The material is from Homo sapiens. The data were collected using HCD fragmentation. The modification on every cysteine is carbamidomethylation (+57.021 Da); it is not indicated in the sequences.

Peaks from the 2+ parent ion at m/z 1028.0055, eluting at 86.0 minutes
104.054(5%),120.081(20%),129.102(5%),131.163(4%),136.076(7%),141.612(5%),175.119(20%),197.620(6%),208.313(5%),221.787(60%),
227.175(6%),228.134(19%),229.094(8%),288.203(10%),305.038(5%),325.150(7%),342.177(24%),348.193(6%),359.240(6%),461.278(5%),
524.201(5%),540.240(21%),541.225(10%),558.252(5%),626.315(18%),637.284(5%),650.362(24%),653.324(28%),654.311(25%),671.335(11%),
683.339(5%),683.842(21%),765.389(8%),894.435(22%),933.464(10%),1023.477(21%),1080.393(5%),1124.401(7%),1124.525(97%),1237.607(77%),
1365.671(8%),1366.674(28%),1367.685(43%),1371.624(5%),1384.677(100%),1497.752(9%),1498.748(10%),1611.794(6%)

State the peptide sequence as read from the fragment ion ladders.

Precursor at m/z 1028.0055 and 2+, hence neutral mass 2053.996 Da.

In the y series, reading runs from the C-terminus and begins at water plus a proton (19.018):
y1 175.119: +156.101 = R
y2 288.203: +113.084 = L/I
y3 359.240: +71.037 = A
y5 650.362: +291.122 = perhaps Q + Y (order unknown)
y6 765.389: +115.027 = D
y7 894.435: +129.046 = E
y8 1023.477: +129.042 = E
y9 1124.525: +101.048 = T
y10 1237.607: +113.082 = L/I
y11 1384.677: +147.070 = F
y12 1497.752: +113.075 = L/I
y13 1611.794: +114.042 = N
From the end of the y ladder to the whole peptide (MH+): 443.21 = an unassigned stretch

b-ion ladder, read starting at the N-terminus, from a single proton (1.007):
b 558.252: +557.245 = an unassigned stretch
b 671.335: +113.083 = L/I

That gives {443.21}NLFLTEED{291.122}ALR; these steps do not settle the rest. L stands for leucine or isoleucine, which have the same mass.

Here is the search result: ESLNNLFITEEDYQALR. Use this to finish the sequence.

The gap of 443.21 is ESLN, calculated 443.202.
The gap of 291.122 is YQ, calculated 291.122.
The peptide's calculated mass is 2053.996 Da.

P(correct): 99%
Assignments: 175.119 y1; 288.203 y2; 359.240 y3; 650.362 y5; 765.389 y6; 894.435 y7; 1023.477 y8; 1124.525 y9; 1237.607 y10; 1384.677 y11; 1497.752 y12; 1611.794 y13; 558.252 b5; 671.335 b6; 1366.674 y11-H2O; 683.842 y11-H2O++; 540.240 b5-H2O; 541.225 b5-NH3; 653.324 b6-H2O; 654.311 b6-NH3; 228.134 internal LN; 229.094 internal NN; 342.177 internal LNN; 120.081 imm. F; 136.076 imm. Y; 1367.685 y11-H2O isotope; 1498.748 y12 isotope